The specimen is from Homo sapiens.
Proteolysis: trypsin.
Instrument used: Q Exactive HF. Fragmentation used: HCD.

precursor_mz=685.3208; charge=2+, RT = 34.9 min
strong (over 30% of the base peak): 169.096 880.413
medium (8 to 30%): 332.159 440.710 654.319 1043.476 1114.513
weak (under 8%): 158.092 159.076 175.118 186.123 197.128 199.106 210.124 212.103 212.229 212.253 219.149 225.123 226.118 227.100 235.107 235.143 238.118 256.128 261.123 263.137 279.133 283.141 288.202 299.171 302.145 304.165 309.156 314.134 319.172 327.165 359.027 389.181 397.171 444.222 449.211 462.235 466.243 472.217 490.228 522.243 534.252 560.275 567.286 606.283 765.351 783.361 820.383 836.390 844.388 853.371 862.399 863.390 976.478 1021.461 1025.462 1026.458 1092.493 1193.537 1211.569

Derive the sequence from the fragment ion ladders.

In neutral form, the 2+ precursor at m/z 685.3208 has a mass of 1368.627 Da.

y series, read from the C-terminus, starting from water plus a proton (19.018):
y1 175.118: +156.100 = R
y3 319.172: +144.054 = perhaps G + S (order unknown)
y4 466.243: +147.071 = F
y5 567.286: +101.043 = T
y6 654.319: +87.033 = S
y7 783.361: +129.042 = E
y8 880.413: +97.052 = P
y9 1043.476: +163.063 = Y
y10 1114.513: +71.037 = A
y11 1211.569: +97.056 = P
The last y ion falls 158.07 short of MH+, which corresponds to perhaps A + S, or G + T (order unknown)

Take a proton (1.007) as the start and read the b series from the N-terminus:
b2 159.076: +158.069 = perhaps A + S, or G + T (order unknown)
b3 256.128: +97.052 = P
b4 327.165: +71.037 = A
b5 490.228: +163.063 = Y

Partial sequence: [158.069]PAYPESTF[144.054]R.

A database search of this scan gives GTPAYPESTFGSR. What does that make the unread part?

GT weighs 158.069, for the gap of 158.069.
GS weighs 144.053, for the gap of 144.054.
The peptide's calculated mass is 1368.631 Da.

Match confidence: 99%
Interpreted peaks:
ion	m/z
y8	880.413
internal-PA	169.096
y9	1043.476
y6	654.319
y10	1114.513
internal-PAY	332.159
y8++	440.710
y7	783.361
b3-H2O	238.118
y11	1211.569
b4	327.165
y1	175.118
b3	256.128
b5-H2O	472.217
y8-NH3	863.390
y8-H2O	862.399
internal-PE	227.100
y9++	522.243
internal-TP	199.106
y5	567.286
b2	159.076
a4	299.171
b4-H2O	309.156
y4	466.243
internal-PES	314.134
y3	319.172
y7-H2O	765.351
y9-NH3	1026.458
b5	490.228
y4-NH3	449.211
y11++	606.283
internal-YP	261.123
y3-NH3	302.145
y1-NH3	158.092
y9-H2O	1025.462
a5	462.235
internal-AY	235.107